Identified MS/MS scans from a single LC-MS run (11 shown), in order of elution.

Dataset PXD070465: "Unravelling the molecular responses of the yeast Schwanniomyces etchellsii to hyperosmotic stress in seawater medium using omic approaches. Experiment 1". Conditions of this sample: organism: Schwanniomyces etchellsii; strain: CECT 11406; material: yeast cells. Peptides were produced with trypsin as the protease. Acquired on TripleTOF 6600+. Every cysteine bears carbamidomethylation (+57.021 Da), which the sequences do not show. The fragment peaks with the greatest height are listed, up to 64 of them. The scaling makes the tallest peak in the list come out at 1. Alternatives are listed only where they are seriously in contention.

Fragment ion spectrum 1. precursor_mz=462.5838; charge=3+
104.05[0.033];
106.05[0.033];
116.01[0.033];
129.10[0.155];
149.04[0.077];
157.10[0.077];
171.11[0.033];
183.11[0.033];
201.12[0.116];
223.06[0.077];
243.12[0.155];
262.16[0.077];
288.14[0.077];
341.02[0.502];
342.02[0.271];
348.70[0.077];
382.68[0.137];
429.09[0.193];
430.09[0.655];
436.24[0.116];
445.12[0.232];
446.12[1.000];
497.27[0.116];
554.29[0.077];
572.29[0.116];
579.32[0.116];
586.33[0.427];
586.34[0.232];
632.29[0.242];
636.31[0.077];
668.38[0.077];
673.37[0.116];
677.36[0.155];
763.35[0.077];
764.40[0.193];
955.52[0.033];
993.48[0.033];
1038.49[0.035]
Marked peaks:
201.12,a2
262.16,y2
436.24,y8^2
497.27,b5-H2O
554.29,b11-NH3^2
579.32,y11^2
586.33,y5
673.37,y6
Match: EVGKTPTSPNLSR
Conf.: 0.90
PTMs: none | Formula: C58H100N18O21

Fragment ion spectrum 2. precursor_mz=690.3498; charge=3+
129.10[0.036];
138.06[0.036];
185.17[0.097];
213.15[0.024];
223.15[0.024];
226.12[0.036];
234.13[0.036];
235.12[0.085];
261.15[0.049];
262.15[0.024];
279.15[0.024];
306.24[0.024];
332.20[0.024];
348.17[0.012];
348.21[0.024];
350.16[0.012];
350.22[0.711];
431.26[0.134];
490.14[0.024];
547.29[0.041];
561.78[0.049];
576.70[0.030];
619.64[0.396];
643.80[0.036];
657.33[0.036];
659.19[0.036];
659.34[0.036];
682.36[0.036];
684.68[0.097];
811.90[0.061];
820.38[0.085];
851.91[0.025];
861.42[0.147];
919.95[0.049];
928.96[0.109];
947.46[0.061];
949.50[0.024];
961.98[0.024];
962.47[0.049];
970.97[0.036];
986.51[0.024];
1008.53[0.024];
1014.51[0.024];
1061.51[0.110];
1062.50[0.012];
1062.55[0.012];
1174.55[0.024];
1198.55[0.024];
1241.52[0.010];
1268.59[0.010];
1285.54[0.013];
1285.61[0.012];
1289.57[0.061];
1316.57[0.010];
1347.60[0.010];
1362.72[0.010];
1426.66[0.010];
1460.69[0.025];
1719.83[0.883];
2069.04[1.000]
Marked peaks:
129.10,y1-H2O
185.17,a2
261.15,y2
348.21,internal-LHP
350.22,b3
431.26,y4
619.64,y16^3
657.33,y17^3
682.36,b12^2
684.68,p-NH3^3
811.90,y14^2
851.91,y15-NH3^2
919.95,y16-H2O^2
928.96,y16^2
947.46,y8
961.98,b17^2
1008.53,b9
1061.51,y9
1198.55,y10
1268.59,y11-NH3
1285.61,y11
1719.83,y15
2069.04,p
Match: VLHPLSHSHNQLCDGLNK
Conf.: 0.99
PTMs: only the fixed ones | Formula: C88H141N29O27S

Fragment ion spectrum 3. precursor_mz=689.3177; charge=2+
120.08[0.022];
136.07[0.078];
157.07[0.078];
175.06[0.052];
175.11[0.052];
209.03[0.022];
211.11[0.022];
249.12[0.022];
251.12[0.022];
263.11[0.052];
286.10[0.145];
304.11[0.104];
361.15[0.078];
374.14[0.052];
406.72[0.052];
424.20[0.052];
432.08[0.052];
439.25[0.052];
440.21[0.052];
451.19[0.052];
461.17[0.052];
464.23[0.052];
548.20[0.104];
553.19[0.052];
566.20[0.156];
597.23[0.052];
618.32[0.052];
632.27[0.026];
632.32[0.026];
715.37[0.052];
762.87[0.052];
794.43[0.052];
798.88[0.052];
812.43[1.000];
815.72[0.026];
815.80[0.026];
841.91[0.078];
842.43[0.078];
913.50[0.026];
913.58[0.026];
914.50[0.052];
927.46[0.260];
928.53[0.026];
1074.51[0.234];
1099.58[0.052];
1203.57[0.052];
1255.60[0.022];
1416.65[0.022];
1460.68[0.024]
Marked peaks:
120.08,F immonium
286.10,b3-H2O
304.11,b3
406.72,y7^2
464.23,y8^2
548.20,b5-H2O
566.20,b5
715.37,y6
794.43,y7-H2O
812.43,y7
927.46,y8
1074.51,y9
1203.57,y10
Match: SSEFDPDLNTPR
Conf.: 0.90
PTMs: none | Formula: C58H88N16O23

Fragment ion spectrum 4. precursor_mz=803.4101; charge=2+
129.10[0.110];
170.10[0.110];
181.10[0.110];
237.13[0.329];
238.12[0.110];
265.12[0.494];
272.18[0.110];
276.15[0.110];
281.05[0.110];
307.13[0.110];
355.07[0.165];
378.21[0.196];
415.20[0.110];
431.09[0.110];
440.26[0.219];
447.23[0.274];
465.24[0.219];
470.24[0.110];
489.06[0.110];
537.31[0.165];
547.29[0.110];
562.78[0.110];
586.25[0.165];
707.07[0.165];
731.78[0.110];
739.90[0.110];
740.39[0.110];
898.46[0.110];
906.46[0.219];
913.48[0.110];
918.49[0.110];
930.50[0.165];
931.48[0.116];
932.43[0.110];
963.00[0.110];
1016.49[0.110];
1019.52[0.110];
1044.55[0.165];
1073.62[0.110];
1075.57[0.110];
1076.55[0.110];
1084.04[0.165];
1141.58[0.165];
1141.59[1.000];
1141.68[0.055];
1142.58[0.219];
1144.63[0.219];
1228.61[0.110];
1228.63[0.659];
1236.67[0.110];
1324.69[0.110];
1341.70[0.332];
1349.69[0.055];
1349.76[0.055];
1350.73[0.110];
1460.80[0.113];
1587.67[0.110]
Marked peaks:
237.13,a2
265.12,b2
440.26,y4
447.23,b4-H2O
465.24,b4
562.78,y11-NH3^2
1044.55,y10
1141.59,y11
1142.58,y11 13C
1228.61,y12
1324.69,y13-NH3
1341.70,y13
Match: TYLSPTSSESLPAPR
Conf.: 0.90
PTMs: none | Formula: C70H112N18O25

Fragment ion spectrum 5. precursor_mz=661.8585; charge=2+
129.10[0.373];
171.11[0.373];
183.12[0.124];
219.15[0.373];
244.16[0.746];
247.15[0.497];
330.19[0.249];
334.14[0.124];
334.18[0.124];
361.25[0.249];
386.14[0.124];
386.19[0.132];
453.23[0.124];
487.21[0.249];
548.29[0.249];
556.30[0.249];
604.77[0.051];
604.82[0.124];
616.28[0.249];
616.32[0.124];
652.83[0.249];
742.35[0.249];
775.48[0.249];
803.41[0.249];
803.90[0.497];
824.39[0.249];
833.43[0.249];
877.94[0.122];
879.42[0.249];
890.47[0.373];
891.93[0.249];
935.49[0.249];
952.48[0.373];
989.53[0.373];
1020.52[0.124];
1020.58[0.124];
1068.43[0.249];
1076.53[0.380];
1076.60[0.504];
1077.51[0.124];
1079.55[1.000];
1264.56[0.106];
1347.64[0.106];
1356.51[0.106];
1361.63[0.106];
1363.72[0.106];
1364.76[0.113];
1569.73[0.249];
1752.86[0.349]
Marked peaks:
219.15,a2
244.16,y2
247.15,b2
334.18,b3
890.47,y7
989.53,y8
1079.55,b9
Match: FVSVDERFVPK
Conf.: 0.90
PTMs: none | Formula: C62H95N15O17

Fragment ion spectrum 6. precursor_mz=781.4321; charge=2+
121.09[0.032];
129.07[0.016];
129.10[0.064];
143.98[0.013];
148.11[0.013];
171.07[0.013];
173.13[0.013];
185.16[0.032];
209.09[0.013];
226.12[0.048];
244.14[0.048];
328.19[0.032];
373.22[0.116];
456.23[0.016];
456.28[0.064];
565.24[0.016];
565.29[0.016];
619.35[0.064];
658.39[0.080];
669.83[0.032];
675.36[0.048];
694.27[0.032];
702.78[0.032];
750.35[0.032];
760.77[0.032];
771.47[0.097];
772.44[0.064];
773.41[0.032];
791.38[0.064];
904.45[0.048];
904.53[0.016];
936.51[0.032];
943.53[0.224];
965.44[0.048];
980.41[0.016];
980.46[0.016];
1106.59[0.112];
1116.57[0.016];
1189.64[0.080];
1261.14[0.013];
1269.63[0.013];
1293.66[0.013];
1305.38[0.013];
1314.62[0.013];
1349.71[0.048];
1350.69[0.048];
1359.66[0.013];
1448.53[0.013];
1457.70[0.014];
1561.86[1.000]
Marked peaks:
185.16,a2
328.19,b3
373.22,y3
456.28,b4
619.35,b5
658.39,y6
675.36,y12^2
771.47,y7
772.44,p-H2O^2
791.38,b7
943.53,y9
1106.59,y10
1189.64,b11
1349.71,y12
1561.86,p
Match: VLDKYGDLSVVPTR
Conf.: 0.99
PTMs: none | Formula: C70H116N18O22

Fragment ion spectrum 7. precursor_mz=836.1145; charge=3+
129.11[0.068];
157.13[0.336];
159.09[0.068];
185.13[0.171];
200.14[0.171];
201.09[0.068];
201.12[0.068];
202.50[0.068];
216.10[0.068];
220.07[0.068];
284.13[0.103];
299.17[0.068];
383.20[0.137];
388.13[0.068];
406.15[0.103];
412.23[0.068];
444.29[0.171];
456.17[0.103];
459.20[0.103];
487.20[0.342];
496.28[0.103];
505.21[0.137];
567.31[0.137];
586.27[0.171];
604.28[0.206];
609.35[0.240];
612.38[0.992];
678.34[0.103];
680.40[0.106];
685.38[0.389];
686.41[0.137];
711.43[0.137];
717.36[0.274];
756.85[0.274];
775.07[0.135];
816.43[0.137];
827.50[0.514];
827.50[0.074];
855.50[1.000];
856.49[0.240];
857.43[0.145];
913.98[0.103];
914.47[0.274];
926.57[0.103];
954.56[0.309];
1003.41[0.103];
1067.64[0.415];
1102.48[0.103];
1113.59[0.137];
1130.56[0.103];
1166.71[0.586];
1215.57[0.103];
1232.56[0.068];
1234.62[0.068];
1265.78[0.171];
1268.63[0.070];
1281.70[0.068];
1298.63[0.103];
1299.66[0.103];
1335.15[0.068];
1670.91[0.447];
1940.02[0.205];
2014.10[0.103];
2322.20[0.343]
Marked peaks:
157.13,a2
185.13,b2
284.13,internal-PDA
444.29,y4
496.28,internal-PDAVL
567.31,b6
612.38,y6
680.40,b7
711.43,y7
857.43,y16^2
913.98,y17^2
1298.63,y12
1940.02,y18
2322.20,y22
Match: ALPDAVLISEAKDEDEVVPAPTVK
Conf.: 0.90
PTMs: none | Formula: C111H184N26O39

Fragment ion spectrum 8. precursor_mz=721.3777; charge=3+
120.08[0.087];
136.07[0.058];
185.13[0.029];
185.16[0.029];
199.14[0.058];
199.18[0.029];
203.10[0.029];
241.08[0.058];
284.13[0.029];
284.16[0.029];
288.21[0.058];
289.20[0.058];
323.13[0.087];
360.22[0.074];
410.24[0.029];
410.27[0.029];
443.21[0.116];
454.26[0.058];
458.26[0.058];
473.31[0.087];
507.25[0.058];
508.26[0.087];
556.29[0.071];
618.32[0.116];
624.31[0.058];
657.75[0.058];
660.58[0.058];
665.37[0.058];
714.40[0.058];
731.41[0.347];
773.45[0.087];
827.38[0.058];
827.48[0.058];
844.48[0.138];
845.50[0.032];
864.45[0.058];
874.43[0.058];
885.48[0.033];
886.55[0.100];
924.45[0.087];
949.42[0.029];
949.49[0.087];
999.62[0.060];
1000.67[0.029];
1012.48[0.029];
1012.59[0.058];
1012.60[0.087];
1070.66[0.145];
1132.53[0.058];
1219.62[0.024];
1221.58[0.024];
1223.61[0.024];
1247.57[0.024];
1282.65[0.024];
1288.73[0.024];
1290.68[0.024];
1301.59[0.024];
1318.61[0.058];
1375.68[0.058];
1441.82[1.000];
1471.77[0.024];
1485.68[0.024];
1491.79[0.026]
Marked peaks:
360.22,b3
473.31,b4
618.32,y5
731.41,y6
844.48,y7
1012.59,y9
1132.53,b10-H2O
1318.61,b12
Match: VLFLESVCSDPAIIESNIR
Conf.: 0.90
PTMs: only the fixed ones | Formula: C95H156N24O31S

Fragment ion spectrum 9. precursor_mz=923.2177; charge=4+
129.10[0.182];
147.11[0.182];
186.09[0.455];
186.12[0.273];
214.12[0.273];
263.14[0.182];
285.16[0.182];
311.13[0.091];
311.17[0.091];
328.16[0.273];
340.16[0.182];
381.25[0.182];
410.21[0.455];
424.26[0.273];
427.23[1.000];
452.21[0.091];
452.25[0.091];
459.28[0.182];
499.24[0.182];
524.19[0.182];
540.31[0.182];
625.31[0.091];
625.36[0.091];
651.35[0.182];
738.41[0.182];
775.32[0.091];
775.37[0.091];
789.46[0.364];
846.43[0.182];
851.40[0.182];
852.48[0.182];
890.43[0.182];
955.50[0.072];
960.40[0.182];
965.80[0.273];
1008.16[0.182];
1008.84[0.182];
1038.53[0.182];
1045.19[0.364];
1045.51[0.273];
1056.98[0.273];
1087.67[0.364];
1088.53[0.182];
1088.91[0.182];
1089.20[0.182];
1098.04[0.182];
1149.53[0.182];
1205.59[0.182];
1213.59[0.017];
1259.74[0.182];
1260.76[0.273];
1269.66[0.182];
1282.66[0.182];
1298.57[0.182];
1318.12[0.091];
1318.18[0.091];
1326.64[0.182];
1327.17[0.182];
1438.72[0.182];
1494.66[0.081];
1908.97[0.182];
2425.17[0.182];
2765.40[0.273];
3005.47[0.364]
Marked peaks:
129.10,y1-H2O
147.11,y1
214.12,b3
328.16,b4
410.21,b5-NH3
427.23,b5
459.28,y8^2
540.31,b6
651.35,b7-NH3
789.46,y7
846.43,y22^3
1008.16,y26^3
1087.67,y10
1088.53,y28^3
1259.74,y12
1318.12,y23-NH3^2
1326.64,y23^2
1438.72,y25-H2O^2
1908.97,y17
2765.40,y24
3005.47,y26-NH3
Match: AAANVLQQELDLWEAEHGEYYATGIKPTFSPLK
Conf.: 0.90
PTMs: none | Formula: C169H253N41O52

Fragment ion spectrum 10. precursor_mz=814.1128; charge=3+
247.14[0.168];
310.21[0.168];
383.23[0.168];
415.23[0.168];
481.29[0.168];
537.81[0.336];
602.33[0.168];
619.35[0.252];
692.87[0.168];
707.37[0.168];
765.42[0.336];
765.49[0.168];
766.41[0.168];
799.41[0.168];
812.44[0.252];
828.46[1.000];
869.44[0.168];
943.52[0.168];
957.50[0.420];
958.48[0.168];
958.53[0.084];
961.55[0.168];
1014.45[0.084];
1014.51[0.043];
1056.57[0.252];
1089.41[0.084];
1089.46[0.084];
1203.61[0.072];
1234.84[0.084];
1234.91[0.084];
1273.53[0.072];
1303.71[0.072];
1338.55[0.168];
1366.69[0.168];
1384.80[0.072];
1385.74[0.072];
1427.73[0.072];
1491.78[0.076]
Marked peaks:
247.14,internal-FV
537.81,b10^2
602.33,y10^2
619.35,b11^2
692.87,b12^2
765.42,b7
828.46,y7
943.52,b9-H2O
957.50,y8
961.55,b9
1056.57,y9
1366.69,y11
Match: RSPLPDVPVIYFVEPTVENIR
Conf.: 0.90
PTMs: none | Formula: C113H178N28O32

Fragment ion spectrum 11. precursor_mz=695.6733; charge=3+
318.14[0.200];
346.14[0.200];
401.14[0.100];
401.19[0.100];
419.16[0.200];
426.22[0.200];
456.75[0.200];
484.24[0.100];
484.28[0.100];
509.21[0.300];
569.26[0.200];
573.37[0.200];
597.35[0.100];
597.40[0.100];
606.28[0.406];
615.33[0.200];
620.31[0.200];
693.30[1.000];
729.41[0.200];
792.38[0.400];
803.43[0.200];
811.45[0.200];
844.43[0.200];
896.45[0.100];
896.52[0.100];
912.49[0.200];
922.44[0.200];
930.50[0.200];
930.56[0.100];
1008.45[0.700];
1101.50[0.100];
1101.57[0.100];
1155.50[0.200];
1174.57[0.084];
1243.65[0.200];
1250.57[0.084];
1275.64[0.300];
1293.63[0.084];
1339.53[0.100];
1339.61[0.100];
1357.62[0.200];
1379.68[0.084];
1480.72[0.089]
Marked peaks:
569.26,y10-H2O^2
606.28,y5
693.30,y6
792.38,y7
811.45,b8-H2O
912.49,b9-H2O
930.50,b9
1008.45,y9
1155.50,y10
1275.64,b12-H2O
1293.63,b12
1339.61,y12-H2O
1357.62,y12
Match: MGALELLTTFSEVSPAMCK
Conf.: 0.90
PTMs: only the fixed ones | Formula: C90H149N21O29S3